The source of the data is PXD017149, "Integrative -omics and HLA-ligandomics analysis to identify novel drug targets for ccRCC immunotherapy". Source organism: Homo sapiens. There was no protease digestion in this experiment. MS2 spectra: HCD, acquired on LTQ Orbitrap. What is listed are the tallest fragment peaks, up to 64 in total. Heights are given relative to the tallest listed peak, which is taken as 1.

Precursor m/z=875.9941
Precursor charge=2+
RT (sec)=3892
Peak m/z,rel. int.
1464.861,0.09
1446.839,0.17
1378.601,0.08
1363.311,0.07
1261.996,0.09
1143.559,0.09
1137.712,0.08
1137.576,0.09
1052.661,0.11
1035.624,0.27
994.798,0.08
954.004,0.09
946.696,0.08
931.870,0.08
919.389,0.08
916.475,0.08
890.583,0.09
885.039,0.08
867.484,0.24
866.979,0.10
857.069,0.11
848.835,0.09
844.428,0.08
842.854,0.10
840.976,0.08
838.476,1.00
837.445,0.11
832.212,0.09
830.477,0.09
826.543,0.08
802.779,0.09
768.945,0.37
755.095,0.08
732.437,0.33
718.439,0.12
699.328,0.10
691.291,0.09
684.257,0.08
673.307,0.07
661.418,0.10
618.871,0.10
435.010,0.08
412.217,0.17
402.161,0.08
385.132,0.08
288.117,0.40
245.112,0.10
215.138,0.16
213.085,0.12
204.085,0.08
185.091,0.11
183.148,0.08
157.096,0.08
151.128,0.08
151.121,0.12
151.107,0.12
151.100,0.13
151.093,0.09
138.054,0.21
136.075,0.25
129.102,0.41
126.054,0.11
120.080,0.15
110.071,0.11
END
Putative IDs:
- VDRTRIVIVPSLNPDG (prob. 90%)
Mods: none
Elemental formula: C76H131N23O24
Calculated monoisotopic mass: 1749.9737 Da
Mass error: -0.0 ppm
Explained intensity: 40%
Bond coverage: 6 of 15
Precursor neutral mass: 1749.974 Da
Order taken from the database: V1-D2, R3-V9, P10-S11, P14-D15
Labelled peaks:
- 288.117: y3
- 385.132: y4-NH3
- 402.161: y4
- 412.217: int. PSLN
- 618.871: b11 2+
- 699.328: y7
- 732.437: b13 2+
- 768.945: y14 2+
- 838.476: b15 2+
- 866.979: prec-H2O 2+
- 867.484: prec-NH3 2+
- 1035.624: b9-NH3
- 1052.661: b9
- 1446.839: b13-NH3